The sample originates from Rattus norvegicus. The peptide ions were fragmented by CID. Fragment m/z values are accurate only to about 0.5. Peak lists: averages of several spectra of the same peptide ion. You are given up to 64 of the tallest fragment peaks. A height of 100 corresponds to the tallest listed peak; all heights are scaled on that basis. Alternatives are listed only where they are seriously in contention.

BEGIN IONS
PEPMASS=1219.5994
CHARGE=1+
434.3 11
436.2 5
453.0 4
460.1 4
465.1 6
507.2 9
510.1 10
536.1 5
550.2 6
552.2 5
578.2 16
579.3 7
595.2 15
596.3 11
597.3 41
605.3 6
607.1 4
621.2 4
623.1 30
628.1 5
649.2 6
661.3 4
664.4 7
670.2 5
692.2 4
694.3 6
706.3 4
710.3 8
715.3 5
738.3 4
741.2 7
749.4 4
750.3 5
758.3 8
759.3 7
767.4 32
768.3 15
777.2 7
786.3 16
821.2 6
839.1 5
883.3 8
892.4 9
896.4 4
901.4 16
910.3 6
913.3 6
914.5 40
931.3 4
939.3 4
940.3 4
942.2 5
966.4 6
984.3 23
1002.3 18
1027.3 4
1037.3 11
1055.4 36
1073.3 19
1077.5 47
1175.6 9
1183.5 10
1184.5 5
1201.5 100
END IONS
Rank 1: AAYFGIYDTAK 99%
PTMs: none | Elemental formula: C58H82N12O17 | Intensity explained: 62% | From protein: ADP/ATP translocase 2 (Slc25a5, Q09073)
Peak identities: 434.3 is y4, 510.1 is b5, 595.2 is a6, 597.3 is y5, 623.1 is b6, 710.3 is y6, 758.3 is a7, 767.4 is y7, 786.3 is b7, 901.4 is b8, 914.5 is y8, 984.3 is b9-H2O, 1002.3 is b9, 1055.4 is b10-H2O, 1073.3 is b10, 1077.5 is y9, 1201.5 is parent-H2O